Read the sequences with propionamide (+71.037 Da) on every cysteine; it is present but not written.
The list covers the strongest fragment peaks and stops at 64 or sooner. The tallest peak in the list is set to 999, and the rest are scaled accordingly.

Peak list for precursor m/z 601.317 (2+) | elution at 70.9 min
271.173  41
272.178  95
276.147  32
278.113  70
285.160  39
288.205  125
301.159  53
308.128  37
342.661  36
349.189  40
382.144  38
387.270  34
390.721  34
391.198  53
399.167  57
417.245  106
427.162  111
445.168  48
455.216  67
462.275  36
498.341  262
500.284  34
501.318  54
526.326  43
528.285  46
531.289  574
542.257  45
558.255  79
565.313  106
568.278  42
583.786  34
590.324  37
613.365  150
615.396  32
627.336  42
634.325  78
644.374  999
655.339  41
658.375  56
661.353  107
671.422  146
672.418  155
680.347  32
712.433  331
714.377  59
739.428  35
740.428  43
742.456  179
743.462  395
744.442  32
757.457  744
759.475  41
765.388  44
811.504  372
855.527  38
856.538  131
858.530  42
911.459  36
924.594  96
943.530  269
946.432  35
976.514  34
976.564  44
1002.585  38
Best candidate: EEWLLNEIR
Estimated confidence: confident
Matched intensity: 43%; Backbone bonds with an ion: 6 of 8; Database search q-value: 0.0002; Order not fixed by the main ion series: I8-R9
Peaks accounted for:
271.173  41 y2-NH3
272.178  95 ?
276.147  32 ?
278.113  70 ?
285.160  39 ?
288.205  125 y2
301.159  53 ?
308.128  37 ?
342.661  36 ?
349.189  40 ?
382.144  38 ?
387.270  34 ?
390.721  34 ?
391.198  53 ?
399.167  57 ?
417.245  106 y3
427.162  111 b3-H2O
445.168  48 b3
455.216  67 ?
462.275  36 ?
498.341  262 ?
500.284  34 ?
501.318  54 ?
526.326  43 ?
528.285  46 y8-NH3 2+
531.289  574 y4
542.257  45 ?
558.255  79 b4
565.313  106 ?
568.278  42 ?
583.786  34 ?
590.324  37 ?
613.365  150 ?
615.396  32 ?
627.336  42 ?
634.325  78 ?
644.374  999 y5
655.339  41 ?
658.375  56 ?
661.353  107 ?
671.422  146 ?
672.418  155 ?
680.347  32 ?
712.433  331 ?
714.377  59 ?
739.428  35 ?
740.428  43 y6-NH3
742.456  179 ?
743.462  395 ?
744.442  32 ?
757.457  744 y6
759.475  41 ?
765.388  44 ?
811.504  372 ?
855.527  38 ?
856.538  131 ?
858.530  42 ?
911.459  36 ?
924.594  96 ?
943.530  269 y7
946.432  35 ?
976.514  34 ?
976.564  44 ?
1002.585  38 ?

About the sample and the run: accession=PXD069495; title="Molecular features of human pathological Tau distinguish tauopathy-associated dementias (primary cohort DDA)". The sample was sourced from Homo sapiens. Conditions of this sample: material: cerebral cortex; clinical group: Alzheimer disease; extract: sarkosyl-insoluble fraction. Peptides were generated by digestion with trypsin. Data were collected on timsTOF Pro.